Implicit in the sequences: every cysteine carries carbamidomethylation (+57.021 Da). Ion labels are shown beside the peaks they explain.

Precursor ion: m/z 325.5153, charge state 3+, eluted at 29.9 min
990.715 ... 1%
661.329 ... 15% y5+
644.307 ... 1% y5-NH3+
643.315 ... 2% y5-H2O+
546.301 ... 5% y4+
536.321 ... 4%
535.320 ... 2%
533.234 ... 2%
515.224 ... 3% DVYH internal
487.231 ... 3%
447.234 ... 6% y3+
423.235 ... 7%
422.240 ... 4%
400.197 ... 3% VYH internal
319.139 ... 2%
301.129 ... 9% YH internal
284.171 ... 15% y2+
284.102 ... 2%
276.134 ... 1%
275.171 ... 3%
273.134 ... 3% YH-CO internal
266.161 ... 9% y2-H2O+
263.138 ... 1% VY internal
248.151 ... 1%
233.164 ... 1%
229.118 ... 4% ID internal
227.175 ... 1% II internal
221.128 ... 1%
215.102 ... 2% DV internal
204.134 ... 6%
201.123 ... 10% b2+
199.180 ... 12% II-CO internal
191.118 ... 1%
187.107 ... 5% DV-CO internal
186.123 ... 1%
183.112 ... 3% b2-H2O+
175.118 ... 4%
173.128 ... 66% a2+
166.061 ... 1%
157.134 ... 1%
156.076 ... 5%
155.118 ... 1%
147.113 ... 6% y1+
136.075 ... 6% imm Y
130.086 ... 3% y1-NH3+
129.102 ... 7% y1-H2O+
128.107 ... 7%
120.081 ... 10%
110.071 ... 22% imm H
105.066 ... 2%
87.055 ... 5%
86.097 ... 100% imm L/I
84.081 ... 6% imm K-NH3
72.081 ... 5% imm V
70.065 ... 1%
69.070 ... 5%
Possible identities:
1. SIIDVYHK (0.99)
Modifications: none
Molecular formula: C45H71N11O13
Monoisotopic mass: 973.5233 Da
Error: +0.8 ppm
Share of listed intensity explained: 80%
Bonds covered: 6 of 7
Protein's organism: Homo sapiens
Order not shown by the fragments: S1-I2

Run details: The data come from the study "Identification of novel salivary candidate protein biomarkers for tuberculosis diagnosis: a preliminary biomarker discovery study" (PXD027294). The sample is from Homo sapiens. Sample conditions: material: saliva. Digest: trypsin. Spectra were acquired by HCD fragmentation; the instrument was Q Exactive.